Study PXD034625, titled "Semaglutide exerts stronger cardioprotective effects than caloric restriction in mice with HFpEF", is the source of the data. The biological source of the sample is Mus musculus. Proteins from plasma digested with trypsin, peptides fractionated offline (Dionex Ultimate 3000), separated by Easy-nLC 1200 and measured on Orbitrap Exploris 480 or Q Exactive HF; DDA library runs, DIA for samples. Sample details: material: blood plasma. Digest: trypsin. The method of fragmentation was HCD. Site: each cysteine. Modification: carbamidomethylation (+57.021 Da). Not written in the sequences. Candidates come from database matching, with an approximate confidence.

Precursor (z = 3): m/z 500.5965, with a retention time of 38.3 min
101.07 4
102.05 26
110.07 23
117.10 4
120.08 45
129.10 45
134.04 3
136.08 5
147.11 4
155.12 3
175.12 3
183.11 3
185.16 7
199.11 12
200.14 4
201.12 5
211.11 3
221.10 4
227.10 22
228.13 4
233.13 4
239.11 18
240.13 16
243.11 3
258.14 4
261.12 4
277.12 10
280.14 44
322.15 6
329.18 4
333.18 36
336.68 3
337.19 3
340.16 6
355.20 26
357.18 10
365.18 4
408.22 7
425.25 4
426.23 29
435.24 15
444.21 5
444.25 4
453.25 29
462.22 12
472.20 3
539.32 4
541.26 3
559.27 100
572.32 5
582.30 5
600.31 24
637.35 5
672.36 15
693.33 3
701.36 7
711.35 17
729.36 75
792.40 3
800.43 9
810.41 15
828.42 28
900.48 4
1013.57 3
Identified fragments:
134.04	y1 +D
333.18	y3 +KA
462.22	y4 +E
559.27	y5 +P
280.14	y5++
672.36	y6 +L
336.68	y6++
239.11	b2 +HT
340.16	b3 +T
453.25	b4 +I
600.31	b5 +F
729.36	b6 +E
365.18	b6++
828.42	b7 +V
444.21	y4-H2O
541.26	y5-H2O
221.10	b2-H2O
322.15	b3-H2O
435.24	b4-H2O
582.30	b5-H2O
711.35	b6-H2O
810.41	b7-H2O
425.25	a4
572.32	a5
701.36	a6
800.43	a7
199.11	internal PE-CO
200.14	internal KA
227.10	internal PE
240.13	internal EK-H2O
258.14	internal EK
277.12	internal FE
329.18	internal EKA
337.19	internal PEK-H2O
355.20	internal PEK
426.23	internal PEKA
102.05	E immonium
110.07	H immonium
120.08	F immonium
Peptide: HTTIFEVLPEKAD - 0.99
Modifications: none; Chemical formula: C68H106N16O22; Theoretical neutral mass: 1498.7668 Da; Intensity explained: 83%; Bonds covered: 10 of 12; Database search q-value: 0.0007; Neutral mass: 1498.768 Da; Order not shown by the fragments: H1-T2, K11-A12